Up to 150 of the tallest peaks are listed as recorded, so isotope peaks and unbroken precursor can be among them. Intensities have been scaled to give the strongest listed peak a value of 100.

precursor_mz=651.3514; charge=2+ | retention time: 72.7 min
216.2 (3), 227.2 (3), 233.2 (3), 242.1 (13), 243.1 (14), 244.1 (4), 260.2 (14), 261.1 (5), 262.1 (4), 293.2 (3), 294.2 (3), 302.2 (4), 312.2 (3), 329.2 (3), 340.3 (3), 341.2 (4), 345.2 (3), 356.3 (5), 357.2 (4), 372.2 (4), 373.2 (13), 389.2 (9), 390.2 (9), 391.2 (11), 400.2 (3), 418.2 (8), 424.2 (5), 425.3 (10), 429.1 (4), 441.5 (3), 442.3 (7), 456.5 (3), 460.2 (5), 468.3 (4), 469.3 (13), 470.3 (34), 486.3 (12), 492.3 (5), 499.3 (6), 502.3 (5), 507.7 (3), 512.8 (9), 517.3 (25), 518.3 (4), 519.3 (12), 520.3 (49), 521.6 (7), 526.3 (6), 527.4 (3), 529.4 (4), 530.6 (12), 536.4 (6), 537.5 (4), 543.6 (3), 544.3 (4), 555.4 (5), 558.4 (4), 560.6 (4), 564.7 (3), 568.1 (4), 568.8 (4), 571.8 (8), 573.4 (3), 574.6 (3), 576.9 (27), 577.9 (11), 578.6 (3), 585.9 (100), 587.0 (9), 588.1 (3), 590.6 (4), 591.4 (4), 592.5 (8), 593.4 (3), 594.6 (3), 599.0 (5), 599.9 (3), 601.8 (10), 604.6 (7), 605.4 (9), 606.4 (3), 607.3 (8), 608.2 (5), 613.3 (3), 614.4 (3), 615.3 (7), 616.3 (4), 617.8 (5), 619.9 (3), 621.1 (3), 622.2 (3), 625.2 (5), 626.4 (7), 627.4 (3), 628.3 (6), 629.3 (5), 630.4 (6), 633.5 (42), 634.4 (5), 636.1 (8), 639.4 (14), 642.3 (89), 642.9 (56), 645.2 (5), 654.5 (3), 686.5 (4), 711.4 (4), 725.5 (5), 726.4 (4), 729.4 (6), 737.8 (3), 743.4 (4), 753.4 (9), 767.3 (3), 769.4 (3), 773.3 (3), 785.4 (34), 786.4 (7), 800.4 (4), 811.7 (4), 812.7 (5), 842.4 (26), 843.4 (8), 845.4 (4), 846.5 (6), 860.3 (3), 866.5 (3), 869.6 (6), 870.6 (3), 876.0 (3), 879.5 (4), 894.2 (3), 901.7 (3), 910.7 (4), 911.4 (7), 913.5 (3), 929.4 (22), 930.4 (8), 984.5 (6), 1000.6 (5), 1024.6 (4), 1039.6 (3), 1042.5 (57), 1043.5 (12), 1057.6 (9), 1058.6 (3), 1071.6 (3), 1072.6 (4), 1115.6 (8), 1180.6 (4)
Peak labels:
y2	260.2
y3	373.2
y4	460.2
y5	573.4
y7	785.4
y8	913.5
y9	1000.6
y10	1115.6
y11++	601.8
b3	302.2
b4	389.2
b5	517.3
b6	614.4
b7	729.4
b8	842.4
b9	929.4
b10	1042.5
b11++	585.9
y2-H2O	242.1
y2-NH3	243.1
y5-H2O	555.4
b5-H2O	499.3
b9-H2O	911.4
b10-H2O	1024.6
precursor-H2O++	642.3
b5 M+1	518.3
y7 M+1	786.4
b8 M+1	843.4
b9 M+1	930.4
b10 M+1	1043.5
Call: VSDSKPDLSLQL (99%)
Modified residues: none; Calculated mass: 1300.6874 Da; Share of listed intensity explained: 40%; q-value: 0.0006; Protein match: Glutaminyl-peptide cyclotransferase (QPCT, Q16769); Organism: Homo sapiens; Order taken from the database: none

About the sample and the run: The sample was obtained from Homo sapiens. Proteolysis: chymotrypsin. Tandem mass spectra were obtained by CID. The fragment scans are low resolution (about ±0.5 m/z).